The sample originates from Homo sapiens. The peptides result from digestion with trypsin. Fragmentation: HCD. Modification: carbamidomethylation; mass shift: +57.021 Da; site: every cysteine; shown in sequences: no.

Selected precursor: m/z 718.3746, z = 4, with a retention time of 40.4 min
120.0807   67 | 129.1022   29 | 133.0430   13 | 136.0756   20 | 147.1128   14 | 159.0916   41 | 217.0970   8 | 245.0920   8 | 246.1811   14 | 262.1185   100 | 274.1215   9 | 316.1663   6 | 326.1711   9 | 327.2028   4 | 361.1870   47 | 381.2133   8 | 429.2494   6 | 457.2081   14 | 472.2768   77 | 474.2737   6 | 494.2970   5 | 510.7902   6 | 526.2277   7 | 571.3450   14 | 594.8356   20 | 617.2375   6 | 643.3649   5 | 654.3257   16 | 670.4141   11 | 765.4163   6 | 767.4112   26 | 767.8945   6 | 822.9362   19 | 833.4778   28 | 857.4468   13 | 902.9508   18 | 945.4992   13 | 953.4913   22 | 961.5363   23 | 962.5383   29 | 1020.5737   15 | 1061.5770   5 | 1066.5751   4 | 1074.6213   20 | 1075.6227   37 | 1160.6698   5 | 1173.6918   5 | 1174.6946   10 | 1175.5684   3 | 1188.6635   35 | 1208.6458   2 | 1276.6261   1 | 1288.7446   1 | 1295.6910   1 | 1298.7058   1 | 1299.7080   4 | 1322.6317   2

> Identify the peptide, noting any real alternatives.
GVVLNRPFHPAPPFDCLWLCLYAK (90%)

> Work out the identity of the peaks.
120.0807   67 imm. F | 129.1022   29 a2 | 133.0430   13 imm. C(cam) | 136.0756   20 imm. Y | 147.1128   14 y1 | 159.0916   41 imm. W | 217.0970   8 n/a | 245.0920   8 n/a | 246.1811   14 n/a | 262.1185   100 n/a | 274.1215   9 CL internal | 316.1663   6 n/a | 326.1711   9 n/a | 327.2028   4 VLN internal | 361.1870   47 n/a | 381.2133   8 y3 | 429.2494   6 n/a | 457.2081   14 PPFD internal | 472.2768   77 n/a | 474.2737   6 n/a | 494.2970   5 y4 | 510.7902   6 b9^2 | 526.2277   7 n/a | 571.3450   14 n/a | 594.8356   20 b11^2 | 617.2375   6 PPFDC internal | 643.3649   5 b12^2 | 654.3257   16 y5 | 670.4141   11 n/a | 765.4163   6 b14^2 | 767.4112   26 y6 | 767.8945   6 n/a | 822.9362   19 b15^2 | 833.4778   28 n/a | 857.4468   13 n/a | 902.9508   18 b16^2 | 945.4992   13 n/a | 953.4913   22 y7 | 961.5363   23 n/a | 962.5383   29 n/a | 1020.5737   15 b9 | 1061.5770   5 n/a | 1066.5751   4 y8 | 1074.6213   20 n/a | 1075.6227   37 n/a | 1160.6698   5 a11 | 1173.6918   5 n/a | 1174.6946   10 n/a | 1175.5684   3 n/a | 1188.6635   35 b11 | 1208.6458   2 n/a | 1276.6261   1 n/a | 1288.7446   1 n/a | 1295.6910   1 n/a | 1298.7058   1 n/a | 1299.7080   4 n/a | 1322.6317   2 n/a

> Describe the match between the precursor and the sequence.
The error is +4.6 ppm relative to the theoretical m/z of 718.3713.

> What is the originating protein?
Protein MON2 homolog (MON2, Q7Z3U7), residues 1005 to 1028.